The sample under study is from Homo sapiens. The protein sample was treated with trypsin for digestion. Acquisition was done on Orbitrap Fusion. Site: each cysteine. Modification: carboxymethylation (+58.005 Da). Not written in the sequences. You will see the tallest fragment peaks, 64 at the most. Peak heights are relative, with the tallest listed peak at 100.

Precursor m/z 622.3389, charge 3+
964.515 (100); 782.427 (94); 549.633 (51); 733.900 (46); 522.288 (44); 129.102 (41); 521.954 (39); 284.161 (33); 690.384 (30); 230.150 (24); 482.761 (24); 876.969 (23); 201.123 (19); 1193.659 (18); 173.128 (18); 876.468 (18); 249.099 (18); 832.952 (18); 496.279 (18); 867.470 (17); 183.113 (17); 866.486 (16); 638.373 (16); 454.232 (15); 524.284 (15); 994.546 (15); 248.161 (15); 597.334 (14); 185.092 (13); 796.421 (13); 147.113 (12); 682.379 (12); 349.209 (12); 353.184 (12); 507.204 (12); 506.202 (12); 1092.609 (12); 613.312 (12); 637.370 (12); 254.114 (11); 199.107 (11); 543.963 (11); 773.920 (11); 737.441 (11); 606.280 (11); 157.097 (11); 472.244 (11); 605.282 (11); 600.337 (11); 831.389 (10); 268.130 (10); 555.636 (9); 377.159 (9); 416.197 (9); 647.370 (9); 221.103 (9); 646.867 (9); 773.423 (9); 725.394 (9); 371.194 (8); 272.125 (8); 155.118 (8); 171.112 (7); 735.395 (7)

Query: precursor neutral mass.
First m/z − 1.00728, then × 3: 1863.995 Da.

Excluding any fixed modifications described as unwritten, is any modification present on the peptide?
Negative.

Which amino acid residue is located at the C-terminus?
Residue: lysine (K).

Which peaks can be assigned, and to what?
y1+ +K	147.113
y2+ +T	248.161
y3+ +T	349.209
y4+ +F	496.279
y6+ +SV	682.379
y7+ +N	796.421
y8+ +A	867.470
y9+ +P	964.515
y9++	482.761
y10+ +K	1092.609
y11+ +T	1193.659
y11++	597.334
y12++ +V	646.867
y13++ +S	690.384
y14++ +S	733.900
y15++ +P	782.427
y15+++	521.954
y16++ +T	832.952
y16+++	555.636
y17++ +S	876.468
b2+ +LS	201.123
y1-H2O+	129.102
y2-H2O+	230.150
y14-NH3++	725.394
y15-H2O++	773.423
y15-NH3++	773.920
b2-H2O+	183.113
b3-H2O+	284.161
a2+	173.128
int(PS-CO)	157.097
int(TP-CO)	171.112
int(PS)	185.092
int(TP)	199.107
int(PSS-H2O)	254.114
int(PSS)	272.125
int(PSSV)	371.194
int(PSSVT)	472.244
int(PSSVTK)	600.337
y15+++ M+1	522.288
y12++ M+1	647.370
y17++ M+1	876.969

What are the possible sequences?
#1 LSTPSSVTKPANSVFTTK (0.99)